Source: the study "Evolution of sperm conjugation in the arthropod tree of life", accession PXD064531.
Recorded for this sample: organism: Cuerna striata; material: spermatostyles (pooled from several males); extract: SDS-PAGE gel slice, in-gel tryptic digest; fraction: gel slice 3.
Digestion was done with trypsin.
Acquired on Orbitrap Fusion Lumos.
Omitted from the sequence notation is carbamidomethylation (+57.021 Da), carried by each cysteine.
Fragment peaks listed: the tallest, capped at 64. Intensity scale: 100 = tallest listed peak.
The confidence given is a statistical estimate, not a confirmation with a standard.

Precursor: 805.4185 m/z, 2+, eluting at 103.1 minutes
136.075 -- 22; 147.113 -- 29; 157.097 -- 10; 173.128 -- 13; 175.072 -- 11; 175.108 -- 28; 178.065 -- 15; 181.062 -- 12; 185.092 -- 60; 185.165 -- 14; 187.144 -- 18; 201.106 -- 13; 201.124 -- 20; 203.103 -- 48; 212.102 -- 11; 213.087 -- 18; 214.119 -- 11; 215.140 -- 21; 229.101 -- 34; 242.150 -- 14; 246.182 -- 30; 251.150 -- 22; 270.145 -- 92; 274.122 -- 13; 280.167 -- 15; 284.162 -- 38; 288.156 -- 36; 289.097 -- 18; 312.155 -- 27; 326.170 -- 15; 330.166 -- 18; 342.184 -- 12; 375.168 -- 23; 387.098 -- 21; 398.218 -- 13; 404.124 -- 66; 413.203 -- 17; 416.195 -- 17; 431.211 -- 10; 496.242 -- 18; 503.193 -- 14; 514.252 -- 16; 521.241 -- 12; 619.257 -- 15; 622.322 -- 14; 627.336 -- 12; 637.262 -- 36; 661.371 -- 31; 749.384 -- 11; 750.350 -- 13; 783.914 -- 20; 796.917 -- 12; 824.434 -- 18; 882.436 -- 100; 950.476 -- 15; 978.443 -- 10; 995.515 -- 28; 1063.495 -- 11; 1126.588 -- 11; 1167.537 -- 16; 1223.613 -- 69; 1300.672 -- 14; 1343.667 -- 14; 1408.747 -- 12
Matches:
#1 SSLVPMLPYNFDVK | 0.99
Modifications: none | Intensity explained: 34% | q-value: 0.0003 | Source protein: Uncharacterized protein (g.21489, A0A1B6GVQ4) | Observed mass: 1608.822 Da
What each peak is:
- 136.075: imm Y
- 147.113: y1
- 175.072: b2
- 246.182: y2
- 270.145: b3-H2O
- 288.156: b3
- 342.184: int(PML)
- 375.168: int(PYN)
- 622.322: y5
- 637.262: int(PYNFD)
- 882.436: y7
- 995.515: y8
- 1223.613: y10